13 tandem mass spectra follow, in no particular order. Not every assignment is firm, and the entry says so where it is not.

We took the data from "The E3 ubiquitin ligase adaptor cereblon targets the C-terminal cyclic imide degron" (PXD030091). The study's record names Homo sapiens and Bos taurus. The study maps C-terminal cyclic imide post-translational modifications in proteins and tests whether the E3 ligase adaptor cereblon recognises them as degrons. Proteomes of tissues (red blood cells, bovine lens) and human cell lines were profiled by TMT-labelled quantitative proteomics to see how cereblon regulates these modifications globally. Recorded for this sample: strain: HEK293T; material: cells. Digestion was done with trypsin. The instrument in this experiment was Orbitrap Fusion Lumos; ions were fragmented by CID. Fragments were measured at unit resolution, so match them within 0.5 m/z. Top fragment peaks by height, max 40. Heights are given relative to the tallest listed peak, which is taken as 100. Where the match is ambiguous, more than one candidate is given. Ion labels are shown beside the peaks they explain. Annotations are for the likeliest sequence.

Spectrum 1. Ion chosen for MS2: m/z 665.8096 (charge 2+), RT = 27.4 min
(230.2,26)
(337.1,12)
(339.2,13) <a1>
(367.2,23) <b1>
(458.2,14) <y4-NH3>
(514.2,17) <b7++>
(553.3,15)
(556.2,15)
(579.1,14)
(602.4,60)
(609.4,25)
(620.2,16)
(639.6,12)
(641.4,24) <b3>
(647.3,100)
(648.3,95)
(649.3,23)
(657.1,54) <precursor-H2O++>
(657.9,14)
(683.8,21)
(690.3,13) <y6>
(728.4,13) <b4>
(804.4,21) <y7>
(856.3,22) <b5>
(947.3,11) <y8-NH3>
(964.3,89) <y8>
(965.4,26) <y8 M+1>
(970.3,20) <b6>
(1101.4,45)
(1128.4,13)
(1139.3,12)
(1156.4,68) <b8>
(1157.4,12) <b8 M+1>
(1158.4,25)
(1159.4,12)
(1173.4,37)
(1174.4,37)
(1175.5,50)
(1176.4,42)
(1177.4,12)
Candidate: [TMT6plex]-HC[Carbamidomethyl]NSQNGER
ID confidence: 99%

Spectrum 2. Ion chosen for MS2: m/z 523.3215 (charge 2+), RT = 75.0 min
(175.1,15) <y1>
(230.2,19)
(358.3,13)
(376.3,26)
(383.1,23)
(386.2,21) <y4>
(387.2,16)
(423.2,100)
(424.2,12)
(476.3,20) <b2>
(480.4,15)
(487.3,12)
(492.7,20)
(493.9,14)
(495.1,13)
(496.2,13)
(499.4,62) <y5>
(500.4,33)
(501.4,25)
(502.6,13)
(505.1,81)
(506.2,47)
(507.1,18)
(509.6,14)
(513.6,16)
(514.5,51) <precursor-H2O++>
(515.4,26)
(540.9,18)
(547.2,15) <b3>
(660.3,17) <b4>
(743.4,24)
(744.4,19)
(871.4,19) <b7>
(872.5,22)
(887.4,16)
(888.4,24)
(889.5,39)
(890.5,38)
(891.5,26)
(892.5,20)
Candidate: [TMT6plex]-FVALGPGR
ID confidence: 65%

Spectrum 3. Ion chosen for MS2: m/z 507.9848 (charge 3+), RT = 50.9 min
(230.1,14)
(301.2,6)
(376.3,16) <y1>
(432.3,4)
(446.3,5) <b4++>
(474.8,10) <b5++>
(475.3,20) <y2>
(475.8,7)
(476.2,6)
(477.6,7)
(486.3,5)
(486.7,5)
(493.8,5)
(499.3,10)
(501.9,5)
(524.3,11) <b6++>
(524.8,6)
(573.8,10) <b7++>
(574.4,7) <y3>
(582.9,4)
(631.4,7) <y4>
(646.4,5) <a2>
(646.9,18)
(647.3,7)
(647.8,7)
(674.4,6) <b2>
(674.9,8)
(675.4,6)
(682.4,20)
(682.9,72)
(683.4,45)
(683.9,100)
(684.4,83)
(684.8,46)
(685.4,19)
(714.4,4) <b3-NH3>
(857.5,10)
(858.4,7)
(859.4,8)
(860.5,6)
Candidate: [TMT6plex]-SK[TMT6plex]GC[Carbamidomethyl]GVVK[TMT6plex]
ID confidence: 90%

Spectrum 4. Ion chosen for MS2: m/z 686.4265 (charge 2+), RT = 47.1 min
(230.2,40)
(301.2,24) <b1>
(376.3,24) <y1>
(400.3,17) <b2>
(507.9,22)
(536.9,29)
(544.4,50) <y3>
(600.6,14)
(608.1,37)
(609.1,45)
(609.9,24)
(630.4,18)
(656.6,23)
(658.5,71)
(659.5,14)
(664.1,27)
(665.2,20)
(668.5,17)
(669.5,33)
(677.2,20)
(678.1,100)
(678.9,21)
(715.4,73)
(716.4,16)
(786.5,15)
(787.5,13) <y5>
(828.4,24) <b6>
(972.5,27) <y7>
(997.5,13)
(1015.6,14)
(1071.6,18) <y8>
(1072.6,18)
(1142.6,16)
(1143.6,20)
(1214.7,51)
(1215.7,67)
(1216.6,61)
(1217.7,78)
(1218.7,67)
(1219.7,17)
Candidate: [TMT6plex]-AVANSRPAK[TMT6plex]
ID confidence: 98%

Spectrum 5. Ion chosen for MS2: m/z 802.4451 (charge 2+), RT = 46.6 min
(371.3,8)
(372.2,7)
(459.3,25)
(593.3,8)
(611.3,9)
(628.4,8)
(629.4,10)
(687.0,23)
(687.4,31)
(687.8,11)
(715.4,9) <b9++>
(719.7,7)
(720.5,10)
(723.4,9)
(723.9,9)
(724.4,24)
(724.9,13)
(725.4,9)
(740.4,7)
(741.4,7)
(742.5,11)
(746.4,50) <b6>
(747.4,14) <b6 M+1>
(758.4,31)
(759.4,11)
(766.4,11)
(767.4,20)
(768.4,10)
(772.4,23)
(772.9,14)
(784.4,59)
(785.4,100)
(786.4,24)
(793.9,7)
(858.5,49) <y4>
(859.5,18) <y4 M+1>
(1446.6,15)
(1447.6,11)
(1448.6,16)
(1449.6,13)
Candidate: [TMT6plex]-AAASTDYYK[TMT6plex]R
ID confidence: 90%

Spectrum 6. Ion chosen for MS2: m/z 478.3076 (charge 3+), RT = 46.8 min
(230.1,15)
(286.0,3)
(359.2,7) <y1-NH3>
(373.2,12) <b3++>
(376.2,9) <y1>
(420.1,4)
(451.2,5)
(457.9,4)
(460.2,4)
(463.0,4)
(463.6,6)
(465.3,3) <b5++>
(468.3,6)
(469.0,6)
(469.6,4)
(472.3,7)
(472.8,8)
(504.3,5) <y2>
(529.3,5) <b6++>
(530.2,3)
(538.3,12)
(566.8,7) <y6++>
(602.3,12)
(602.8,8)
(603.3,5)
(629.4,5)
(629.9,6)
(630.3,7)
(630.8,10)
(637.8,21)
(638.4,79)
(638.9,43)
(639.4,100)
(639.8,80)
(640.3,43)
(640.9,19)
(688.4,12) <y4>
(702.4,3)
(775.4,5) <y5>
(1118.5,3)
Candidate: [TMT6plex]-AK[TMT6plex]SPSQK[TMT6plex]
ID confidence: 99%

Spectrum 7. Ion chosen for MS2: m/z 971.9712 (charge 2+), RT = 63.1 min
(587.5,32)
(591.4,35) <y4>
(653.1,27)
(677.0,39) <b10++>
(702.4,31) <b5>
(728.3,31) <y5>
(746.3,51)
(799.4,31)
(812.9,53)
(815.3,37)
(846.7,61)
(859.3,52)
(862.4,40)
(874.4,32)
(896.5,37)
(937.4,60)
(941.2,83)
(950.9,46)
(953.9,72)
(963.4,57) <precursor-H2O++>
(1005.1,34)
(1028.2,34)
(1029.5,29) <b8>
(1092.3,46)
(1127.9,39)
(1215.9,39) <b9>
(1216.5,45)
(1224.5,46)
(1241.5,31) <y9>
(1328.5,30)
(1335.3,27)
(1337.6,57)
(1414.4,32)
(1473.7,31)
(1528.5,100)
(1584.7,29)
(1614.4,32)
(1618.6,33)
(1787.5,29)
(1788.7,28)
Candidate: [TMT6plex]-ADATNVNNWHWTER
ID confidence: 90%

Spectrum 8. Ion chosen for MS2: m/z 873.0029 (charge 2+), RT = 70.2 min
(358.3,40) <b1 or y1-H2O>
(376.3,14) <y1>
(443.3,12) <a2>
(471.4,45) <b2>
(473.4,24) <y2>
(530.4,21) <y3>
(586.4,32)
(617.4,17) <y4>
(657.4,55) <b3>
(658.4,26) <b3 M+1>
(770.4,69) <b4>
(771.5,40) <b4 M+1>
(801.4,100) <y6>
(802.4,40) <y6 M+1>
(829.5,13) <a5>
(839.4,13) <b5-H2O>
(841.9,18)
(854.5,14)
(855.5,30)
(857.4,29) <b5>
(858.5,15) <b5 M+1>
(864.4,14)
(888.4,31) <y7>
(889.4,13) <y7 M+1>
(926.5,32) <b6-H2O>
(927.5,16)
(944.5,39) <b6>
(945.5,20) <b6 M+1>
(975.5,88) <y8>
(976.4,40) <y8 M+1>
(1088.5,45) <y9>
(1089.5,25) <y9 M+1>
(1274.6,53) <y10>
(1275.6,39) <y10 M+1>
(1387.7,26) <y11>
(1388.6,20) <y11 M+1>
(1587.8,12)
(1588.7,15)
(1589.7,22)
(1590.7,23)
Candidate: [TMT6plex]-QIWLSSPSSGPK[TMT6plex]
ID confidence: 99%

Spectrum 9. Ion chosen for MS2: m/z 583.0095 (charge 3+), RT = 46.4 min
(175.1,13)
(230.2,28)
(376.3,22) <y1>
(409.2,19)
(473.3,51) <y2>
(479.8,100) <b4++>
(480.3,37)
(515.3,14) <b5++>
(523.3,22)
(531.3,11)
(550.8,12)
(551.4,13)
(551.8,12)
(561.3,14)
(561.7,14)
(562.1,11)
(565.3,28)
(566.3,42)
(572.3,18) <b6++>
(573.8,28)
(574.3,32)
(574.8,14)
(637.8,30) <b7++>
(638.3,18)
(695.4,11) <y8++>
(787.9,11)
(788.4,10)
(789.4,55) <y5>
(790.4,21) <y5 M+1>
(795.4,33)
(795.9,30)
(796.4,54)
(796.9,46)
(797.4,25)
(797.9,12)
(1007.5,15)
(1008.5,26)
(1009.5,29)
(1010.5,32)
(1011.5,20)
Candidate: [TMT6plex]-QK[TMT6plex]QDANMPK[TMT6plex]
ID confidence: 99%

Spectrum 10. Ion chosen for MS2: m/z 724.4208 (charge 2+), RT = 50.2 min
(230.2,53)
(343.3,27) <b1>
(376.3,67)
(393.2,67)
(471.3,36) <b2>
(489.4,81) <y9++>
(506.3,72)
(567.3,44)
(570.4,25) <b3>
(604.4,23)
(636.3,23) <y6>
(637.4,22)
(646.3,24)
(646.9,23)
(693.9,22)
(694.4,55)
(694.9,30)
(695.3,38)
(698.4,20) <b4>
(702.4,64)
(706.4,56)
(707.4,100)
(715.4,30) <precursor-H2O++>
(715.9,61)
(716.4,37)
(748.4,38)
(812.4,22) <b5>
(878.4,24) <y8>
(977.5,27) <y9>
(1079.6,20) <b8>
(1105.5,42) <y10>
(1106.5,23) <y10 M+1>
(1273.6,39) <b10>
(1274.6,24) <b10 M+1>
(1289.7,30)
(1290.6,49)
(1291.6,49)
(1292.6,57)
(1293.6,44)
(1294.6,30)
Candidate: [TMT6plex]-LQVQNGPIGHR
ID confidence: 99%

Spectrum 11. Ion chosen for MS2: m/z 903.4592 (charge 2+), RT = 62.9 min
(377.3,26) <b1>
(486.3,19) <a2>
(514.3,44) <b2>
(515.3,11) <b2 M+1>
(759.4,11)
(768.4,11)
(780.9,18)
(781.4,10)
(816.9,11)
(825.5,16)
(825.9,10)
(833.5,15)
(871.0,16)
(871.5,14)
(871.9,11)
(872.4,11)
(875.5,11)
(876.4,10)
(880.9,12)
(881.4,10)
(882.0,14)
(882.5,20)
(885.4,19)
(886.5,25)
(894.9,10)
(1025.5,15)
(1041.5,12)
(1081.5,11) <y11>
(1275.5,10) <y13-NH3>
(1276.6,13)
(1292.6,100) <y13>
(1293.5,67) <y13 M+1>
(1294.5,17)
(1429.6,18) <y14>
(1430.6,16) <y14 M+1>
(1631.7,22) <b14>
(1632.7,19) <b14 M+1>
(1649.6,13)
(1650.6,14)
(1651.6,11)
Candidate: [TMT6plex]-FHPNGSTLASAGFDR
ID confidence: 90%

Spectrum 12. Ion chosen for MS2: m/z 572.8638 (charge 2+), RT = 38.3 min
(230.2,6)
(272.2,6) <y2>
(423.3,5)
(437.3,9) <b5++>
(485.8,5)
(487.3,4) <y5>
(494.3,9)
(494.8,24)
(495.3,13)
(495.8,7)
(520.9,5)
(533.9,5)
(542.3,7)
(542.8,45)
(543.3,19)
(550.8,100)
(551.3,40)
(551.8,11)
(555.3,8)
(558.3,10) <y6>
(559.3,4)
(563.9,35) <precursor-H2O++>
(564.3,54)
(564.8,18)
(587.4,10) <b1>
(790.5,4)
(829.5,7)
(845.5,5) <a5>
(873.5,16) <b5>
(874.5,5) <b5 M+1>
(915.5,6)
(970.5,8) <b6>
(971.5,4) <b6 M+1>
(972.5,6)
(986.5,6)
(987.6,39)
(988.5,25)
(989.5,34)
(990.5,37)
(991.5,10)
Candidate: [TMT6plex]-K[TMT6plex]AGGTPR
ID confidence: 90%

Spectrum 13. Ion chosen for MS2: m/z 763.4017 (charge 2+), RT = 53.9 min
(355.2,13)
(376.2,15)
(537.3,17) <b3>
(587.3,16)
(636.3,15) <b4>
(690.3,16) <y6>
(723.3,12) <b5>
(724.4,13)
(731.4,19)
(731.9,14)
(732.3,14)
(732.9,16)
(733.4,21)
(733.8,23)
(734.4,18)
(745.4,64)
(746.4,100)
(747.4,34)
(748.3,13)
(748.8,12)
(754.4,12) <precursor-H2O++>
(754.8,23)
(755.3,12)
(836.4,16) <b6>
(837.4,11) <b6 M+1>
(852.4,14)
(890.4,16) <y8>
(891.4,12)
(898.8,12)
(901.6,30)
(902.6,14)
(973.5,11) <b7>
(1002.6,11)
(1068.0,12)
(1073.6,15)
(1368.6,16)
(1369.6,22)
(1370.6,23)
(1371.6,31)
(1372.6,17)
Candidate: [TMT6plex]-GSYVSIHSSGFR
ID confidence: 90%